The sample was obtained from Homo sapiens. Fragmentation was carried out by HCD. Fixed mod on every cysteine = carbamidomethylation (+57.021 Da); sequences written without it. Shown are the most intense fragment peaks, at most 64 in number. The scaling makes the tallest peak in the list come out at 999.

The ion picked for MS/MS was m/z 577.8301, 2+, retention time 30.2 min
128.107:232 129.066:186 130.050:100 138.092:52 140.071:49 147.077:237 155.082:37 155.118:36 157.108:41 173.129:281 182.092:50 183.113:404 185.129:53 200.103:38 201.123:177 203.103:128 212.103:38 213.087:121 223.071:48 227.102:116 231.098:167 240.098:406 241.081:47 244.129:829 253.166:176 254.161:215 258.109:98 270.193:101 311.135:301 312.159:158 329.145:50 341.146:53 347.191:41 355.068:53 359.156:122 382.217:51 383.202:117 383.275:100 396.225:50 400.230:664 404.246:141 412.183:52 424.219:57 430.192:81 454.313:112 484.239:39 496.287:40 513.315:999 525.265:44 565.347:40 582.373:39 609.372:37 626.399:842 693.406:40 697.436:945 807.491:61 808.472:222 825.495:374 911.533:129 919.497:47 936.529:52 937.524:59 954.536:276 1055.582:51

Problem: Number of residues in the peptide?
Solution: The peptide is 10 residues long.

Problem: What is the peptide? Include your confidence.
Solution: VTEQALLRPQ
P(correct): 99%

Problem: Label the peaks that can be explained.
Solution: 129.066 y(1)-H2O, 130.050 y(1)-NH3, 147.077 y(1), 173.129 a(2), 183.113 b(2)-H2O, 185.129 int(AL), 200.103 int(QA), 201.123 b(2), 203.103 int(TE-CO), 213.087 int(TE-H2O), 227.102 y(2)-NH3, 231.098 int(TE), 240.098 int(EQ-H2O), 244.129 y(2), 254.161 int(RP), 258.109 int(EQ), 270.193 int(LR), 311.135 int(EQA-H2O), 312.159 b(3)-H2O, 329.145 int(EQA), 341.146 int(TEQ-H2O), 359.156 int(TEQ), 382.217 y(3)-H2O, 383.202 y(3)-NH3, 383.275 int(LLR), 400.230 y(3), 430.192 int(TEQA), 454.313 int(ALLR), 496.287 y(4)-NH3, 513.315 y(4), 609.372 y(5)-NH3, 626.399 y(5), 697.436 y(6), 808.472 y(7)-NH3, 825.495 y(7), 911.533 b(8), 936.529 y(8)-H2O, 954.536 y(8), 1055.582 y(9)

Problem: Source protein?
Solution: Pleckstrin homology domain-containing family A member 1 (PLEKHA1, Q9HB21), residues 370 to 379.